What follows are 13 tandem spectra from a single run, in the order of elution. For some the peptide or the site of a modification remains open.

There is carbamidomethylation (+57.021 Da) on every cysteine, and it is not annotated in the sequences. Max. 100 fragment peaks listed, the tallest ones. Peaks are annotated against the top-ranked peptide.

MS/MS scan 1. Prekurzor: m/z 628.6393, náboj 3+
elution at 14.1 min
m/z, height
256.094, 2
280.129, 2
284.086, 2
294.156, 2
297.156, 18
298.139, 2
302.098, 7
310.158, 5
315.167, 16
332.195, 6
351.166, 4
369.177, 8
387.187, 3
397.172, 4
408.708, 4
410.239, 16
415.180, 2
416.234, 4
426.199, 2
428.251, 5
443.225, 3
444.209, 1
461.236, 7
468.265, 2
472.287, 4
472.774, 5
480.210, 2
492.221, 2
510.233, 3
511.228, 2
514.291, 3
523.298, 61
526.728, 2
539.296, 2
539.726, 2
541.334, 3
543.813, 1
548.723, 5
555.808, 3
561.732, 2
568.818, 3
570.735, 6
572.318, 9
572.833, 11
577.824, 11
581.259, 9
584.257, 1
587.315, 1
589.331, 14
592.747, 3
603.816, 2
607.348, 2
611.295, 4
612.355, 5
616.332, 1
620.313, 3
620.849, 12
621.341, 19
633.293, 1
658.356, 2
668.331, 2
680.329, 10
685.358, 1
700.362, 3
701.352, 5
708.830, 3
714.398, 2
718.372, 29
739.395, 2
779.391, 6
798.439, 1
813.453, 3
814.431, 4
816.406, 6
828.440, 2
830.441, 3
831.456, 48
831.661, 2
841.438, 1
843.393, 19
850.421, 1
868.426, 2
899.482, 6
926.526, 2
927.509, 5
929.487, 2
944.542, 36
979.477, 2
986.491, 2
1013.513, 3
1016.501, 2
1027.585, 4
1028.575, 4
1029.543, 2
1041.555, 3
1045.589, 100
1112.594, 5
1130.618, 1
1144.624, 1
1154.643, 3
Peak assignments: no ion series assigned
Match: unassigned

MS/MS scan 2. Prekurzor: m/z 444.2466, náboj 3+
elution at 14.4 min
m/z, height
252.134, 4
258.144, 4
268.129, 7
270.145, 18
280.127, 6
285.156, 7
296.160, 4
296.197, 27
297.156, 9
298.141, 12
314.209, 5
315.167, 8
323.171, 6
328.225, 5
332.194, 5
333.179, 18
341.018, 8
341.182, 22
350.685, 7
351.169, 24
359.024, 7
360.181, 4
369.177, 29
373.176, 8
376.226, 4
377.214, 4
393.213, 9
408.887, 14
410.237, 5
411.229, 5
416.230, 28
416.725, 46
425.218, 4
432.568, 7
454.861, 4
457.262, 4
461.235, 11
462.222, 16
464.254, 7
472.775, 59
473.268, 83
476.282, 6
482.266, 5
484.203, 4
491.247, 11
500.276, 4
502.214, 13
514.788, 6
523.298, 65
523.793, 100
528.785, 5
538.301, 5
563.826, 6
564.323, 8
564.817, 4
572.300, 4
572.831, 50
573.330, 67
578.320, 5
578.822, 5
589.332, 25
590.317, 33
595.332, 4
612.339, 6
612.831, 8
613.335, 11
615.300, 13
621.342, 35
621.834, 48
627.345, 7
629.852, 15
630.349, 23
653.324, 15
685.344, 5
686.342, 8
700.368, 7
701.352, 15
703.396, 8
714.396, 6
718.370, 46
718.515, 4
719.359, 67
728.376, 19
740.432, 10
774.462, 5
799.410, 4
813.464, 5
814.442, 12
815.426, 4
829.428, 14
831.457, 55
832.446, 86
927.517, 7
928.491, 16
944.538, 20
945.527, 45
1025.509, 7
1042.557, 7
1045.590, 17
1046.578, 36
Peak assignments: 258.14 int EK; 268.13 b3-NH3; 285.16 b3; 296.20 int VTL-H2O; 314.21 int VTL; 315.17 y3-H2O; 328.23 int TLL; 333.18 y3; 360.18 y6(2+); 369.18 b4-NH3; 373.18 int KEN[Deamidated]; 416.73 y7(2+); 462.22 y4; 473.27 y8(2+); 482.27 b5-NH3; 500.28 int LEKE; 502.21 int EKEN[Deamidated]; 514.79 y9-H2O(2+); 523.79 y9(2+); 564.32 y10-H2O(2+); 564.82 y10-NH3(2+); 572.30 y5-H2O; 573.33 y10(2+); 590.32 y5; 621.34 y11-H2O(2+); 621.83 y11-NH3(2+); 630.35 y11(2+); 701.35 y6-H2O; 719.36 y6; 814.44 y7-H2O; 815.43 y7-NH3; 832.45 y7; 927.52 y8-H2O; 945.53 y8; 1046.58 y9
Match: ANVTLLEKEN[Deamidated]AK
P(correct): 80%
Competing matches: AN[Deamidated]VTLLEKENAK (prob. 10%)
Same sequence; the site is what is uncertain.

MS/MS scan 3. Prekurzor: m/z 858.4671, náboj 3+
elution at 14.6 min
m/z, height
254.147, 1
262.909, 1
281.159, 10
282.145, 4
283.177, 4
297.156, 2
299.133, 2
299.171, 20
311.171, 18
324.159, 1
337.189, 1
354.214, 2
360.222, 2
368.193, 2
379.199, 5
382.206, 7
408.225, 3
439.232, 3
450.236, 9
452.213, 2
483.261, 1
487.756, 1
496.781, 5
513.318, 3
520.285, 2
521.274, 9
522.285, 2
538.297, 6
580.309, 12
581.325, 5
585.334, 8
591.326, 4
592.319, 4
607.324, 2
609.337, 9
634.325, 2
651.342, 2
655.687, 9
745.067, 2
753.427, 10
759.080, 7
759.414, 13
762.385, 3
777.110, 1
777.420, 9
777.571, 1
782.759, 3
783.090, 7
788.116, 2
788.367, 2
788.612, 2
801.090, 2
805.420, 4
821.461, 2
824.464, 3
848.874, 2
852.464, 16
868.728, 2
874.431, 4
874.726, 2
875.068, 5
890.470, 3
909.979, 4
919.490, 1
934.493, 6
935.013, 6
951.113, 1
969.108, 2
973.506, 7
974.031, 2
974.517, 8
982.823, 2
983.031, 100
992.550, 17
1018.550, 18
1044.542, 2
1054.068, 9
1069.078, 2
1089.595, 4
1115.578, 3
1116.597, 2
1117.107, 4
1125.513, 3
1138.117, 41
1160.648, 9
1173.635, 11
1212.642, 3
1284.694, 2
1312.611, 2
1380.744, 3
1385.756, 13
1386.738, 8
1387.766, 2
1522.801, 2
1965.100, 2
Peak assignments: 281.16 b3-H2O; 282.15 b3-NH3; 297.16 int QPA; 299.17 b3; 311.17 int APAA; 337.19 int AAPP; 354.21 int QKP; 360.22 y4; 368.19 int APQA; 379.20 b4-NH3; 408.23 int PAAAP; 439.23 int PQAAA; 450.24 b5-NH3; 452.21 int PPEQ; 483.26 int PEQK; 496.78 y11(2+); 520.29 b6-H2O; 521.27 b6-NH3; 538.30 b6; 580.31 int PPEQK; 585.33 y6; 591.33 b7-H2O; 609.34 b7; 753.43 y8; 759.08 y24(3+); 759.41 y24(3+) 13C; 782.76 y25(3+); 783.09 y25(3+) 13C; 821.46 y17(2+); 824.46 y9; 852.46 prec-H2O(3+); 974.03 y20-H2O(2+); 974.52 y20-NH3(2+); 983.03 y20(2+); 992.55 y11; 1018.55 y21(2+); 1054.07 y22(2+); 1089.60 y23(2+); 1138.12 y24(2+); 1160.65 y13; 1173.64 y25(2+); 1385.76 y15
Match: QVAPAAAPPEQKPQPAPAAPAPQAAAK
P(correct): 99%
Theoretical neutral mass: 2572.3762 Da
Backbone bonds with an ion: 14 of 26

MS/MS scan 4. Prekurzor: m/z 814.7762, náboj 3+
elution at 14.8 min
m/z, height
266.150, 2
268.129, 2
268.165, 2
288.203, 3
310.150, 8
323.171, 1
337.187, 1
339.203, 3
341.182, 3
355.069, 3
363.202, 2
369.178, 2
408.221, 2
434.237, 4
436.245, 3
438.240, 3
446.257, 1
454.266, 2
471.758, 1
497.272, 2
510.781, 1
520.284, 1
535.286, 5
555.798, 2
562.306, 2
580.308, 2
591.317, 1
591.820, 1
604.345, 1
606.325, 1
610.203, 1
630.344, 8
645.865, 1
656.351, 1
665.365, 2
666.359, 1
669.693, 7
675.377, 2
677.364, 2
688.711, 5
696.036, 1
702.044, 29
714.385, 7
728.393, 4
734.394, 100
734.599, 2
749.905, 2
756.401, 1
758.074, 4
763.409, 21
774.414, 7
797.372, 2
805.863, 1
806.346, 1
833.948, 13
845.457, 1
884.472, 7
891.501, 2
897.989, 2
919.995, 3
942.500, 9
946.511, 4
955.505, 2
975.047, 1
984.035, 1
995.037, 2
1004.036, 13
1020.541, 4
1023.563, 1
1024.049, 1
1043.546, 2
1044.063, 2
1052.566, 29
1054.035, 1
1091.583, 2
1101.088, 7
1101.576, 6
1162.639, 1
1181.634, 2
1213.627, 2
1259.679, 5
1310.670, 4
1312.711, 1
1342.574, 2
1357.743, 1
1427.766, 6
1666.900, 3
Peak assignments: 266.15 int APP; 310.15 y3; 337.19 int AAPP; 339.20 b4; 341.18 int PAAT; 363.20 int APPP; 369.18 int PAAE; 408.22 int PAAPA; 434.24 int PPPAA; 438.24 y4; 446.26 y8(2+); 454.27 int EKPV; 497.27 int PAAEK; 510.78 y9(2+); 535.29 int PPPAAT; 604.35 b7; 630.34 y12(2+); 666.36 y6; 675.38 b8; 714.39 y14(2+); 734.39 y23(3+); 749.91 y15(2+); 758.07 y24(3+); 763.41 y7; 833.95 y17(2+); 884.47 y18(2+); 891.50 y8; 920.00 y19(2+); 946.51 y20-H2O(2+); 955.51 y20(2+); 995.04 y21-H2O(2+); 1004.04 y21(2+); 1020.54 y9; 1043.55 y22-H2O(2+); 1044.06 y22-NH3(2+); 1052.57 y22(2+); 1091.58 y10; 1101.09 y23(2+); 1162.64 y11; 1259.68 y12; 1312.71 y13-H2O; 1427.77 y14; 1666.90 y17
Match: VAAPPPAATPAAPAPAAEKPVEKPGH
P(correct): 99%
Theoretical neutral mass: 2441.3067 Da
Backbone bonds with an ion: 19 of 25

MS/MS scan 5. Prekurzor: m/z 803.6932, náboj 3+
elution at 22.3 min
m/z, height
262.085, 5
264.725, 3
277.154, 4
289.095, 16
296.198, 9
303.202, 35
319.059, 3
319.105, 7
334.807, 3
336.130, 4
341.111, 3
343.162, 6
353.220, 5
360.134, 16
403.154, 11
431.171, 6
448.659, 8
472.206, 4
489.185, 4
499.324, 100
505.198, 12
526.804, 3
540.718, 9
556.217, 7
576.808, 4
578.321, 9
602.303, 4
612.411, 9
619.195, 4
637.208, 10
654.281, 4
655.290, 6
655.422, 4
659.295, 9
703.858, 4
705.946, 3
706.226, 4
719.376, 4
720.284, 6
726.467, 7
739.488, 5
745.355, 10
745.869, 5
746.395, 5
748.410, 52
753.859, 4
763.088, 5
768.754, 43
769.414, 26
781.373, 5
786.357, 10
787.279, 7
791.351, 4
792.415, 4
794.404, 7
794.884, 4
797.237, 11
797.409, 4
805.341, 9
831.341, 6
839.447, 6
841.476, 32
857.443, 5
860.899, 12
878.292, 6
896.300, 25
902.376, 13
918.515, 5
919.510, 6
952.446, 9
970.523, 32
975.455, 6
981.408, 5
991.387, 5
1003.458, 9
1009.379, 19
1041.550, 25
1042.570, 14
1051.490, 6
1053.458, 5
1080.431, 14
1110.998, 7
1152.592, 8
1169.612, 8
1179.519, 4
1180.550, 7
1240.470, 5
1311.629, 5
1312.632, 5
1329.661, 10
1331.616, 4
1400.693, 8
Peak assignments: 262.09 b2; 289.10 int CQ; 296.20 int PVV; 303.20 y3; 319.11 b3; 343.16 int N[Deamidated]NI; 353.22 int PVVG; 360.13 int ACQ; 431.17 int ACQA; 472.21 int EN[Deamidated]NI; 499.32 y5; 576.81 y11-NH3(2+); 612.41 y6; 619.20 b6-H2O; 637.21 b6; 797.24 b7; 841.48 y8; 878.29 b8-H2O; 896.30 b8; 970.52 y9; 991.39 b9-H2O; 1009.38 b9; 1041.55 y10; 1080.43 b10; 1152.59 y11-NH3; 1169.61 y11; 1240.47 b11; 1311.63 y12-H2O; 1312.63 y12-NH3; 1329.66 y12; 1400.69 y13
Match: CTGCSACVIACQAEN[Deamidated]NIPVVGK
P(correct): 50%
Competing matches: CTGCSACVIACQAENN[Deamidated]IPVVGK (prob. 50%)
Same sequence; the site is what is uncertain.

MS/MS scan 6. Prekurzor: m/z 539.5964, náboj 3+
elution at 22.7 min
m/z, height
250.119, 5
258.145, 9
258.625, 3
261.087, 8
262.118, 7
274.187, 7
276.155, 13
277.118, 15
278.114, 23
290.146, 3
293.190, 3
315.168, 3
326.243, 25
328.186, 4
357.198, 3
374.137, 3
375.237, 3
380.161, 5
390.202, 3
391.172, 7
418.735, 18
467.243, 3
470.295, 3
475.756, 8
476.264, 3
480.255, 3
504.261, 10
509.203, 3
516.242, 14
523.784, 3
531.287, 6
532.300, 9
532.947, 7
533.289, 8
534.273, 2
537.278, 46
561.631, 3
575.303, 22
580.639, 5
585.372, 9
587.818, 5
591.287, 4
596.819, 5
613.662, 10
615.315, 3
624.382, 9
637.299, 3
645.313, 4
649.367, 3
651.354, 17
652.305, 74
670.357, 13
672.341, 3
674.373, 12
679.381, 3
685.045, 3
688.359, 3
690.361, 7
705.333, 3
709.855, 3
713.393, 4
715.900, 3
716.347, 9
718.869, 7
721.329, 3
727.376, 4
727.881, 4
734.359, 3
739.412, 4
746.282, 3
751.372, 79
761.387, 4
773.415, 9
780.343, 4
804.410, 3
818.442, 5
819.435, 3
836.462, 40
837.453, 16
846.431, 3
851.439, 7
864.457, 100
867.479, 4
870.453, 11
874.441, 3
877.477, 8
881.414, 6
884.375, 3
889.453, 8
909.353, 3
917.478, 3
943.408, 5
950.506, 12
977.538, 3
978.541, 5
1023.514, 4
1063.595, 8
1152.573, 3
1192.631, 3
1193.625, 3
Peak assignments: 258.15 y2-H2O; 276.16 y2; 504.26 y4; 575.30 y5; 645.31 y10(2+); 674.37 y6; 716.35 y12(2+); 780.34 b7; 819.44 y7-H2O; 943.41 b8; 1023.51 y8; 1152.57 y9
Match: NAAAHEWYVAIDEK
P(correct): 90%
Theoretical neutral mass: 1615.7631 Da
Backbone bonds with an ion: 9 of 13

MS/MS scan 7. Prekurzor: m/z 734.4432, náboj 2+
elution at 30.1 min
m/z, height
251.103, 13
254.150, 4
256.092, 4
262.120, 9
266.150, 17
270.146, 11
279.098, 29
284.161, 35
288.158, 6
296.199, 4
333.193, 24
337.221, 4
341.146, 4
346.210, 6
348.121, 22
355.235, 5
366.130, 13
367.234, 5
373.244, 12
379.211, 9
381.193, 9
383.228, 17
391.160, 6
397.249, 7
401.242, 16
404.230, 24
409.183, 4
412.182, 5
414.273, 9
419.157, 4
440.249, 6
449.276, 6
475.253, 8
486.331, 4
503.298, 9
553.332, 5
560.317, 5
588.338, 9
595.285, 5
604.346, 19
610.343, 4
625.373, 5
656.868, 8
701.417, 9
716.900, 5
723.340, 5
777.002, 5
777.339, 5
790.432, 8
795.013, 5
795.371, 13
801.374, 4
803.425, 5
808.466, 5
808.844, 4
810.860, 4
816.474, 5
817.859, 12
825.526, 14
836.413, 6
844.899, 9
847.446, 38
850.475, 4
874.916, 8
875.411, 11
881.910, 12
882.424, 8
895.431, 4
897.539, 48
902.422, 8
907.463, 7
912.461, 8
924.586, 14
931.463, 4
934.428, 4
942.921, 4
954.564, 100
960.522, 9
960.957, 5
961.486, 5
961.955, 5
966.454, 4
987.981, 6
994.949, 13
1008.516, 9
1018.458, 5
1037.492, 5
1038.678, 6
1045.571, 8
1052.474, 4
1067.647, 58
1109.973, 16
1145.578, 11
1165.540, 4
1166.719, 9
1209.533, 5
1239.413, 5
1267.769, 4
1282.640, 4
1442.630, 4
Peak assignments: 254.15 int GPV; 270.15 int STV-H2O; 284.16 b3-H2O; 288.16 int STV; 346.21 y3; 367.23 int VLGP; 373.24 a4; 383.23 b4-H2O; 401.24 b4; 449.28 y8(2+); 475.25 y4; 553.33 b6-H2O; 588.34 y5; 701.42 y6; 897.54 y8; 954.56 y9; 1067.65 y10; 1166.72 y11; 1267.77 y12
Match: LSTVLGPVILEQAK
P(correct): 99%
Theoretical neutral mass: 1466.8708 Da
Backbone bonds with an ion: 9 of 13

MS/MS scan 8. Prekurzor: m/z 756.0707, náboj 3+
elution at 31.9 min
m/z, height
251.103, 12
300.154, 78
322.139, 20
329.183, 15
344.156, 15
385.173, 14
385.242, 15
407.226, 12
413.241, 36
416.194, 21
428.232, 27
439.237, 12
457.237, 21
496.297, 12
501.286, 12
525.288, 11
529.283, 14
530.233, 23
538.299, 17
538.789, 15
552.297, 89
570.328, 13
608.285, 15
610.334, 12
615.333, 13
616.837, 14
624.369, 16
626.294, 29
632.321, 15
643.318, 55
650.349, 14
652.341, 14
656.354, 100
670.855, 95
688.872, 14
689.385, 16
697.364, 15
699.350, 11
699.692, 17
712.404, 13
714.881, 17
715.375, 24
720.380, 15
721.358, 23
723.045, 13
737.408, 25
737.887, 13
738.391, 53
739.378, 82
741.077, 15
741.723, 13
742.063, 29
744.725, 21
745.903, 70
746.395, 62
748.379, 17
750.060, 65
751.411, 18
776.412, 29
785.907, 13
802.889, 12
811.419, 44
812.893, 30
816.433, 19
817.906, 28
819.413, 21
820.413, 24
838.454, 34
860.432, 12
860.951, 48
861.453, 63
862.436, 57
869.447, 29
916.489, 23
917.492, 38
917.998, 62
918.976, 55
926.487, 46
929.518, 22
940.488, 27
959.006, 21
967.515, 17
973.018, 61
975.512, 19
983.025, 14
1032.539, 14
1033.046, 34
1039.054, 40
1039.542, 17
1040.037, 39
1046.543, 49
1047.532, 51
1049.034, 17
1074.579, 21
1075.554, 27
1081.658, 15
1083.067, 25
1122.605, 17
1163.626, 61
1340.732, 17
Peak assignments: 322.14 b3; 552.30 b10(2+); 650.35 b12(2+); 688.87 y12(2+); 714.88 b13(2+); 723.05 y19(3+); 745.90 y13(2+); 750.06 prec-H2O(3+); 776.41 b7; 838.45 y7; 916.49 y16(2+); 967.52 y8; 973.02 b18(2+); 1039.54 y18-H2O(2+); 1040.04 y18-NH3(2+); 1046.54 b19(2+); 1075.55 y19-NH3(2+); 1163.63 y10
Match: VAEILVENGRPVEFGQALFR with a sodium ion in place of a proton (+21.982 Da); the site is not settled
P(correct): 40%

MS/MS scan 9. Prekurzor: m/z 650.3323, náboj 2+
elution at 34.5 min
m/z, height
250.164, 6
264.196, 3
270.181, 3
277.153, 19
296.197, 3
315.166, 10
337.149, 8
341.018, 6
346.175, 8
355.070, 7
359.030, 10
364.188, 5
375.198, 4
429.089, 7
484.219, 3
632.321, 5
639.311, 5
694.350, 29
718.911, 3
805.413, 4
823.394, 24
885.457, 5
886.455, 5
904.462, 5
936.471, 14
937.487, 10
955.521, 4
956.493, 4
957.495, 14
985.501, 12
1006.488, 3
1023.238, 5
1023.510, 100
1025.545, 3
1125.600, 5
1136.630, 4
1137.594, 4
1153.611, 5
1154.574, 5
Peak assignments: no ion series assigned
Match: none found

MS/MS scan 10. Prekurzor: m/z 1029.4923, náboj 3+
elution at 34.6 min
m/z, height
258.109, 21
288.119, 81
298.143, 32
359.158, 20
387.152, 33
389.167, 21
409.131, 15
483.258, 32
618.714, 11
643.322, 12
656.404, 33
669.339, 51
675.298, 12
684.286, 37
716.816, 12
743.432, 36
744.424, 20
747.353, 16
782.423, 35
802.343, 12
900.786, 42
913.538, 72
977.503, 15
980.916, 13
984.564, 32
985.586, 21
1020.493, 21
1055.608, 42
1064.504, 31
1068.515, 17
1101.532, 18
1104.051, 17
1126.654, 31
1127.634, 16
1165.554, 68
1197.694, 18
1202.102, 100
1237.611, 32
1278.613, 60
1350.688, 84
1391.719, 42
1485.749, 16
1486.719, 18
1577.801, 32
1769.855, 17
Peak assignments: 258.11 b3; 288.12 int DTA; 298.14 int PEA; 359.16 a4; 387.15 b4; 656.40 y6; 684.29 b7; 743.43 y7; 913.54 y9; 984.56 y10; 1055.61 y11; 1068.52 y23(2+); 1104.05 y24(2+); 1126.65 y12; 1197.69 y13; 1202.10 y26(2+); 1237.61 y27(2+); 1350.69 y29(2+); 1577.80 y17
Match: AEGEPEAPVAAAEDTAAADTAAAAGLSPADLLK with a sodium ion in place of a proton (+21.982 Da); the site is not settled
P(correct): 40%

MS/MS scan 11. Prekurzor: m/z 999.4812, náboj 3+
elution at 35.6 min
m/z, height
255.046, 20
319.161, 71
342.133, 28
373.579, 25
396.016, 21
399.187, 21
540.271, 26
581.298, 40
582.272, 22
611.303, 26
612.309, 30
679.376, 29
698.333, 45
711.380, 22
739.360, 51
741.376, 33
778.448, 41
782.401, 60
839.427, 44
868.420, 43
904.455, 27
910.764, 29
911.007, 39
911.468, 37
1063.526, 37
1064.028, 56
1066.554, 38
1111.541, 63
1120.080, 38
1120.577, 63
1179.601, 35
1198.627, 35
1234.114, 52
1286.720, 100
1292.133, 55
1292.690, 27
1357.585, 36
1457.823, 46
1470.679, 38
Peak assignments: 319.16 y3; 581.30 y5; 679.38 b6; 698.33 b14-H2O(2+); 739.36 y7; 778.45 b7; 868.42 y8; 1111.54 y11; 1179.60 b12; 1357.59 y13; 1470.68 y14
Match: IHSVIEVASDGAM[Oxidation]SIIDMGSVEGTYVN[Deamidated]GK
P(correct): 85%
Theoretical neutral mass: 2995.4155 Da
Backbone bonds with an ion: 10 of 28

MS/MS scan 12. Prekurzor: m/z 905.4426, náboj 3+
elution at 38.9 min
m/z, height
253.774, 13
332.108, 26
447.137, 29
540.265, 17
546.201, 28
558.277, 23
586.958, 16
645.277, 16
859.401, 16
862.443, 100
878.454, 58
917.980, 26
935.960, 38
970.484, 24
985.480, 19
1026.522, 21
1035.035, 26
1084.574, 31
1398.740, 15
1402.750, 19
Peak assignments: 332.11 int SDE; 447.14 b4; 546.20 b5; 645.28 b6; 878.45 y17(2+); 935.96 y18(2+); 985.48 y19(2+); 1026.52 y20-NH3(2+); 1035.04 y20(2+); 1084.57 y21(2+)
Match: DSDEVVVVDPAWDVDAIAEAVKADGK picked at isotope +1
P(correct): 60%

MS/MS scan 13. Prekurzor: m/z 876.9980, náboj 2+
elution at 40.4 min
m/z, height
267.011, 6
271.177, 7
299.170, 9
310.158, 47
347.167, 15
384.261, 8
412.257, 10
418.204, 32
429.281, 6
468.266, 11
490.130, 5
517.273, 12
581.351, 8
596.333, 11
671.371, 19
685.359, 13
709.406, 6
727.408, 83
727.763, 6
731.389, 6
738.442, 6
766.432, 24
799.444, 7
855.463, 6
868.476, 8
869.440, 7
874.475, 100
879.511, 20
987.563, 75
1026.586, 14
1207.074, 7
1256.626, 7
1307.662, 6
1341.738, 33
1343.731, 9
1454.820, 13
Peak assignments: 271.18 a4; 299.17 b4; 347.17 y3; 384.26 a5; 412.26 b5; 418.20 y4; 468.27 int LK[Biotin]; 517.27 y5; 581.35 int LK[Biotin]I; 671.37 y10(2+); 709.41 y7-H2O; 727.41 y7; 766.43 b6; 868.48 prec-NH3(2+); 874.48 y8; 879.51 b7; 987.56 y9; 1026.59 b8; 1341.74 y10; 1454.82 y11
Match: GLGALK[Biotin]IFPLVAGDR
P(correct): 90%
Theoretical neutral mass: 1751.9756 Da
Backbone bonds with an ion: 8 of 14

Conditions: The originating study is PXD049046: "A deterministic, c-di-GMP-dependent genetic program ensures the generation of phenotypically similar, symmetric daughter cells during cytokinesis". Origin (species): Myxococcus xanthus. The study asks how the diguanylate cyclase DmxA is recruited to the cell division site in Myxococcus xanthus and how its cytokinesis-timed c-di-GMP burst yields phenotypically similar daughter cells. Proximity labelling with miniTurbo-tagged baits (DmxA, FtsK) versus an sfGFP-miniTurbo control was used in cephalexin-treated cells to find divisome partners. The sample: material: cells; treatment: biotin 100 µM and cephalexin 35 µg/ml; time: 4 h; medium: 1% CTT liquid medium; extract: streptavidin enrichment of biotinylated proteins, on-bead tryptic digest. Digestion of the proteins employed trypsin. The spectra come from Orbitrap Exploris 480, and fragmentation was by HCD.